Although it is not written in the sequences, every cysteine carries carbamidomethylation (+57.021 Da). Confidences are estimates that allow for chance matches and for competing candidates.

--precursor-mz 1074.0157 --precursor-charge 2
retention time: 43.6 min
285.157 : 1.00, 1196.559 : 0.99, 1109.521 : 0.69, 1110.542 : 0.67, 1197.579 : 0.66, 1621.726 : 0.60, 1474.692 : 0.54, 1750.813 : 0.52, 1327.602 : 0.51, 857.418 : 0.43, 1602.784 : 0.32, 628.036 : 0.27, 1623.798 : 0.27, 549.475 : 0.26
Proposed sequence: ANVIQFFMSPDDELAFFR [0.90]
Precursor mass error: -1.2 ppm
Precursor neutral mass: 2146.017 Da
Termini: one end was not made by the enzyme
Ion assignments: b3 at 285.157; y10 at 1196.559; y9 at 1109.521; y13 at 1621.726; y12 at 1474.692; y11 at 1327.602

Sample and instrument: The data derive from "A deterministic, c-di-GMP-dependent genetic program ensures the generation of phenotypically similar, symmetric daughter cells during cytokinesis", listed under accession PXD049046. The biological source of the sample is Myxococcus xanthus. Conditions of this sample: material: cells; treatment: biotin 100 µM and cephalexin 35 µg/ml; time: 4 h; medium: 1% CTT liquid medium; extract: streptavidin enrichment of biotinylated proteins, on-bead tryptic digest. Digestion protease: trypsin. Spectra were acquired by HCD fragmentation; the instrument was Orbitrap Exploris 480.